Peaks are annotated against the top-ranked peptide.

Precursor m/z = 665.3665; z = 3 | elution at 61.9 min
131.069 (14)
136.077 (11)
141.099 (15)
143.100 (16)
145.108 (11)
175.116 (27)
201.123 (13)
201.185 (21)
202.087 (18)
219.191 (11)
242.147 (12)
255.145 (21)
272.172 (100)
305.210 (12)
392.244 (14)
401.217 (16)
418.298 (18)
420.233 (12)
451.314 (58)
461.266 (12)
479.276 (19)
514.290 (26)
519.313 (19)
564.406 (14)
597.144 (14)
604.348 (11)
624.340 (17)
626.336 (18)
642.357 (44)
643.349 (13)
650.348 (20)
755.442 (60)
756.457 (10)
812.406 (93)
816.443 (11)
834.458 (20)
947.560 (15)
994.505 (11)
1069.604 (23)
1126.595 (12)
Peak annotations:
m/z 175.116: y1 +R
m/z 272.172: y2 +P
m/z 401.217: y3 +E
m/z 514.290: y4 +I
m/z 642.357: y5 +Q
m/z 755.442: y6 +L
m/z 1069.604: y9 +SNL
m/z 392.244: b1 +[iTRAQ8plex]-S
m/z 479.276: b2 +S
m/z 626.336: b3 +F
m/z 812.406: b5 +AD
m/z 255.145: y2-NH3
m/z 624.340: y5-H2O
m/z 461.266: b2-H2O
m/z 994.505: b7-H2O
m/z 201.123: internal IS
m/z 242.147: internal LQ
m/z 305.210: whole tag
Assignment: [iTRAQ8plex]-SSFADISNLLQIEPR, probability 0.99
Theoretical neutral mass: 1993.0787 Da
Precursor error: -0.5 ppm
Explained intensity: 60%
Cleavages seen: 11 of 14
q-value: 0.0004
From protein: Mitochondrial import receptor subunit TOM34 (TOMM34, Q15785)
Taxon: Homo sapiens
Observed mass: 1993.078 Da

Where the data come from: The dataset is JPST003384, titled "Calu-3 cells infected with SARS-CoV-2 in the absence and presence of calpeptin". The sample under study is from Homo sapiens. Proteolysis: trypsin. The instrument was TripleTOF 5600.